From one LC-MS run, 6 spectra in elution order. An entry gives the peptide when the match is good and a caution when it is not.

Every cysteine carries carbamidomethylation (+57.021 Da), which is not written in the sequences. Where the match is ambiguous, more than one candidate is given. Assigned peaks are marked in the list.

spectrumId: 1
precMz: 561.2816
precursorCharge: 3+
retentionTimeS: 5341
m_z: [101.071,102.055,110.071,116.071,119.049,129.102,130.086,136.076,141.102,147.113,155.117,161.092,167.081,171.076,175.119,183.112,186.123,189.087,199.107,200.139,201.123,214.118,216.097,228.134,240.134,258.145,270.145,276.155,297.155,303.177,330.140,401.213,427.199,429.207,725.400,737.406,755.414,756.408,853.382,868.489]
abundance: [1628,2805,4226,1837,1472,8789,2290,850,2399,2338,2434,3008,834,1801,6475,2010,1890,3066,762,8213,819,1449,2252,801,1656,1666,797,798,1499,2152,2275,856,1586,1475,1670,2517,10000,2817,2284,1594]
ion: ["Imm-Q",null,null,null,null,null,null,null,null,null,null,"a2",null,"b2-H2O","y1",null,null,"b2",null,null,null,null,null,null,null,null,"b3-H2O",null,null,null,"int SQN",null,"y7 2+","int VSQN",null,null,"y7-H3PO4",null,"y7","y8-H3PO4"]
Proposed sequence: TSVSQNVIPSS(ph)AQKR
P(correct): 0.55
Also possible: TSVSQNVIPS(ph)SAQKR (0.35)
Positional isomers that this scan does not fully resolve.

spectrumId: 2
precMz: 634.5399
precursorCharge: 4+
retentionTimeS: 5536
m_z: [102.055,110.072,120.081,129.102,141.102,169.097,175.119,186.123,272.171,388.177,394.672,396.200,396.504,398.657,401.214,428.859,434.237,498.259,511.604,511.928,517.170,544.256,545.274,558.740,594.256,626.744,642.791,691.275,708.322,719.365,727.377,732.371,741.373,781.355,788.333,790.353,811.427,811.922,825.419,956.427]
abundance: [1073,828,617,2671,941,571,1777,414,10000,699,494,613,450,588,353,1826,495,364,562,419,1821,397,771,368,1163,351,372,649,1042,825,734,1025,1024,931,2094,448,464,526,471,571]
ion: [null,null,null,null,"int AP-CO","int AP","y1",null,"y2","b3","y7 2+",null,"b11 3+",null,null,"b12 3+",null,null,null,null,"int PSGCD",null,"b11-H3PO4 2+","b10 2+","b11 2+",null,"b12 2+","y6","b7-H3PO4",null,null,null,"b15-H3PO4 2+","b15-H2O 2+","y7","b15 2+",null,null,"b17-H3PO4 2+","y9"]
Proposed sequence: ACRPPGS(ph)PGRAPPPTPAPSGCDPR
P(correct): 0.90
Also possible: none close

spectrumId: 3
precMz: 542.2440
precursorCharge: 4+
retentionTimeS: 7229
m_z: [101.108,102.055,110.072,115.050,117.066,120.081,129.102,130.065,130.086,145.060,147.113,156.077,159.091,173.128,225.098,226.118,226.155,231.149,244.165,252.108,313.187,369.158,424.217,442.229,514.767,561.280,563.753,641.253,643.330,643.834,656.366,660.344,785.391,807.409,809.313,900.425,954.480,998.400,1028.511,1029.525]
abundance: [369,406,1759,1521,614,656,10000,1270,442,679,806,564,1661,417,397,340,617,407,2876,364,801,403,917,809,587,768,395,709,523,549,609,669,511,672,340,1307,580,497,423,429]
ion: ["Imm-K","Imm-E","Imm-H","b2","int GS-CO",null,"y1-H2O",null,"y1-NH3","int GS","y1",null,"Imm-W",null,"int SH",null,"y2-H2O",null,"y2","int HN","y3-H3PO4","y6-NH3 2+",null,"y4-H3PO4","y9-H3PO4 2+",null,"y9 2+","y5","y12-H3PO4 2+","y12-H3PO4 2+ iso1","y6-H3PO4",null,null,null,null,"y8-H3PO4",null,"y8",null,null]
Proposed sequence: GGSGSHNWGTVKDELTES(ph)PK
P(correct): 0.98
Also possible: none close

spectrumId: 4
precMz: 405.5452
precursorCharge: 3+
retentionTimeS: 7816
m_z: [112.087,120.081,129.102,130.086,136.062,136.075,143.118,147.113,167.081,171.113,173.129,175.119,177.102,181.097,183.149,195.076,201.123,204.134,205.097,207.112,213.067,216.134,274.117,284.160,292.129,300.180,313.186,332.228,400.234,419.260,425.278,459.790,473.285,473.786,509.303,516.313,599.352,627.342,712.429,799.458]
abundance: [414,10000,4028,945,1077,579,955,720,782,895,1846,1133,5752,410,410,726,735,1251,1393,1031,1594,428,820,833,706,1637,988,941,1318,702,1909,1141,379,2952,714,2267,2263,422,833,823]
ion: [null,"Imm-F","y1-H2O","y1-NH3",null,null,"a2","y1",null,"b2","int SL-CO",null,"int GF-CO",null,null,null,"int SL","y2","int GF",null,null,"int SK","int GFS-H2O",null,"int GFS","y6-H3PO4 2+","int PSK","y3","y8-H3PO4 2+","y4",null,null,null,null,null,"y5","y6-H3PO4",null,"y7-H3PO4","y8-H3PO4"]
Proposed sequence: LGFSLT(ph)PSKGK
P(correct): 0.98
Also possible: none close

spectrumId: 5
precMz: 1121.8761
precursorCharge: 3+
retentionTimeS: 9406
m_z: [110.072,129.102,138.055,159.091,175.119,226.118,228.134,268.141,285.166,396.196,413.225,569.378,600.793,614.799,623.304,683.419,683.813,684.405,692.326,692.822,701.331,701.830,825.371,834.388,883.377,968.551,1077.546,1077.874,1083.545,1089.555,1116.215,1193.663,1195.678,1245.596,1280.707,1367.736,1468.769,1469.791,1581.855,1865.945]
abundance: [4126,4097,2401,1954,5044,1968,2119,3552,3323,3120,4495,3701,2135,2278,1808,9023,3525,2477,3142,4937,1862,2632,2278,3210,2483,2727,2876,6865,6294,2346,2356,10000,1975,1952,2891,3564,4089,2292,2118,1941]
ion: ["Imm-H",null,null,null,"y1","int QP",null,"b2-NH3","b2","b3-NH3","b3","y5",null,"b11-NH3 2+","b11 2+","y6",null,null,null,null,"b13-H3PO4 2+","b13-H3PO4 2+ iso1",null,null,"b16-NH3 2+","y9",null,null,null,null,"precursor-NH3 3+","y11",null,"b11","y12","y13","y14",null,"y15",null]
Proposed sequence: QRQPPGTQQSHSS(ph)PGEITSSPQGLDNPALLR
P(correct): 0.70
Also possible: QRQPPGTQQSHS(ph)SPGEITSSPQGLDNPALLR (0.20)
Positional isomers that this scan does not fully resolve.

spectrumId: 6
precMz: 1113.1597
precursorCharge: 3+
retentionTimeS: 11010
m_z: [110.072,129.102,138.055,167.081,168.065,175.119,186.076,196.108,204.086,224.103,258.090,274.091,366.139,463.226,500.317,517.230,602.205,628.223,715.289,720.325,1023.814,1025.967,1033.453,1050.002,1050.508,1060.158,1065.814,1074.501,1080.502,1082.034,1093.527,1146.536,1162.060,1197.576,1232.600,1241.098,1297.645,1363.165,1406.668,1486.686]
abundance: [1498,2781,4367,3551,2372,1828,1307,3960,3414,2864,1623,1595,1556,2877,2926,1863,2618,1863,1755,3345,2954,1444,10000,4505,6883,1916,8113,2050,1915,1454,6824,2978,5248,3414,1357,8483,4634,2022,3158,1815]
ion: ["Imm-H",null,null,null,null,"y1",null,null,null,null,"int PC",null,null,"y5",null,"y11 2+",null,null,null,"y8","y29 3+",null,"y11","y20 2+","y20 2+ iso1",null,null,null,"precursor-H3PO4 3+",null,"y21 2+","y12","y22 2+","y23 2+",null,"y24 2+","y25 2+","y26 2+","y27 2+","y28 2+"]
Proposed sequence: TS(ph)PCSMISAHSPRPLSCLELPSEGAEGSGSR
P(correct): 0.70
Also possible: T(ph)SPCSMISAHSPRPLSCLELPSEGAEGSGSR (0.15)
Positional isomers that this scan does not fully resolve.

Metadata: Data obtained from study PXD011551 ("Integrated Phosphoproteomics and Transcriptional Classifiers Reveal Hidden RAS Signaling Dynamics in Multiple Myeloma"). The sample is from Homo sapiens. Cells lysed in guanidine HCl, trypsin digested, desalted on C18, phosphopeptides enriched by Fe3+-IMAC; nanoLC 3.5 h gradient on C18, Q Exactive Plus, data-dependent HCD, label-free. Sample details: health: multiple myeloma; strain: AMO-1; extract: phosphopeptide enrichment (Fe3+-IMAC). The digest was prepared with trypsin. Instrument: Q Exactive Plus (fragmentation by HCD).